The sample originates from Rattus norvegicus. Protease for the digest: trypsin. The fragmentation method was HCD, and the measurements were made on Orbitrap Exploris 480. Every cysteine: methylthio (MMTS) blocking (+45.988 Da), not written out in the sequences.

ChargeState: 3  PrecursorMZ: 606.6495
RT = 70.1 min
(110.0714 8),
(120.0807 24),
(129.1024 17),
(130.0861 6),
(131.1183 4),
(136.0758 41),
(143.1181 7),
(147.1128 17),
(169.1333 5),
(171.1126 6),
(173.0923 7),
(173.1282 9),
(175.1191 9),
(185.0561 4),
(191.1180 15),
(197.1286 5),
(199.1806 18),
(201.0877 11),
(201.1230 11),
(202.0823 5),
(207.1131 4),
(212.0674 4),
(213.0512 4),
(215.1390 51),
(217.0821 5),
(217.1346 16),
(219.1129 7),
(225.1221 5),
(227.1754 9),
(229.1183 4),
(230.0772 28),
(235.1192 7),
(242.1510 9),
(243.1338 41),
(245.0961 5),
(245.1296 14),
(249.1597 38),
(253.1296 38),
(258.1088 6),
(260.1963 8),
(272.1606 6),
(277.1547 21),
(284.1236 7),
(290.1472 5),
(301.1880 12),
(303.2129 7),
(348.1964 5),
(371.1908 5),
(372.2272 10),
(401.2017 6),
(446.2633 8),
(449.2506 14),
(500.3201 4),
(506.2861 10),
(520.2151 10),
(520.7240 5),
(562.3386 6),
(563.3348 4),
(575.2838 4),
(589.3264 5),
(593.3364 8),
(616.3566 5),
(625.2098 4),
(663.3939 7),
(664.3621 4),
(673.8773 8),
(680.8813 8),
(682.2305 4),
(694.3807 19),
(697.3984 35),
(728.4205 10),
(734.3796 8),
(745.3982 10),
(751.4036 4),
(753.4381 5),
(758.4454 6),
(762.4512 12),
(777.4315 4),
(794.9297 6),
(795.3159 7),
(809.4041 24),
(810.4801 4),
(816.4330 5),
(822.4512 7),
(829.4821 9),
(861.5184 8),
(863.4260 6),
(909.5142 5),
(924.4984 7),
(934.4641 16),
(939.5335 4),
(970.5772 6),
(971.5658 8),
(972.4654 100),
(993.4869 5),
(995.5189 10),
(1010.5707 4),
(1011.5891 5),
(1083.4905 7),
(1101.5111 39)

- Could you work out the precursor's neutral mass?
  1816.927 Da, calculated as (m/z − 1.00728) × 3.

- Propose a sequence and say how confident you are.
  DNVEELEQVVYKPQK
Confidence in the match: near certain, 99%

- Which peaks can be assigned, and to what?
  136.0758 immonium Y, 230.0772 b2, 147.1128 y1, 129.1024 y1-H2O, 762.4512 y6, 745.3982 y12++, 372.2272 y3, 242.1510 y4-NH3++, 680.8813 y11++, 861.5184 y7, 130.0861 y1-NH3, 794.9297 y13++, 616.3566 y10++, 202.0823 a2, 500.3201 y4, 213.0512 b2-NH3, 212.0674 b2-H2O

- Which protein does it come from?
  RNA helicase (Rig1, A0A8I6GKW7), residues 445 to 459 (other genes whose proteins hold it: 1).